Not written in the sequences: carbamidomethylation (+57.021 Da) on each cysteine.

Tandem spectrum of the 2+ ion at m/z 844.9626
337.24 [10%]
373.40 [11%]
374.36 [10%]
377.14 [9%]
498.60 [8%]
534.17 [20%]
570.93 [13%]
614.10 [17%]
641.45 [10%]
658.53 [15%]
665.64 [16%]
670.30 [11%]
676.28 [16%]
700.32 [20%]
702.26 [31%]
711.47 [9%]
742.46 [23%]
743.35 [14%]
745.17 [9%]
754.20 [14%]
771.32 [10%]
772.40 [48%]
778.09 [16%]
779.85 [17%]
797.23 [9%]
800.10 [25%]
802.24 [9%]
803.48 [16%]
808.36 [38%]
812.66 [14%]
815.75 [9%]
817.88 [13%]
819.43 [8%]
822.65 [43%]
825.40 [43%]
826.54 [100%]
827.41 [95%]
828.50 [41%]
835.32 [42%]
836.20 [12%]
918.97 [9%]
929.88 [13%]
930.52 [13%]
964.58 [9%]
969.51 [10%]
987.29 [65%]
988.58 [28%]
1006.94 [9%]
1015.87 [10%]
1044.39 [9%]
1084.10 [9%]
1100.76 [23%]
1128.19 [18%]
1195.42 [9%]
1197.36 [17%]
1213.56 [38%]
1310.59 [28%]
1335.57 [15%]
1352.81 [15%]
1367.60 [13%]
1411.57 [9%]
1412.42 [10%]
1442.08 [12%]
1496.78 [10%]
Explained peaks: [(742.46, "y6"), (930.52, "y8 +ST"), (987.29, "y9 +G"), (1100.76, "y10 +I"), (1213.56, "y11 +I"), (377.14, "b3 +SCE"), (702.26, "b6 +VII"), (1197.36, "b11"), (1310.59, "b12 +L"), (1411.57, "b13 +T"), (969.51, "y9-H2O"), (743.35, "y6 M+1")]
Leading candidate: SCEVIIGSTHILTPR(+6.02)
Certainty: near certain, 99%
Monoisotopic mass: 1687.9023 Da | Precursor error: +5.0 ppm | Matched intensity: 22% | Backbone bonds with an ion: 9 of 14 | Order not fixed by the main ion series: S1-E3, S8-T9, H10-I11, P14-R15

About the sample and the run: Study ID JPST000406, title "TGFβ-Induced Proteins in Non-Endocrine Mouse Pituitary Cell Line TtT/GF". Sample source (organism): Mus musculus. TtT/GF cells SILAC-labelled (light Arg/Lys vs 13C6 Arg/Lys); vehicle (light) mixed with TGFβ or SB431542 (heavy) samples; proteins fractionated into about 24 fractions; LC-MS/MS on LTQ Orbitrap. The sample: strain: TtT/GF; material: cultured cells; silac mix: vehicle (light) and SB431542 TGFβ receptor I inhibitor (heavy); fraction: fraction 14. The proteins underwent trypsin digestion. Data acquired on LTQ Orbitrap. MS2 resolution: low (0.5 m/z tolerance).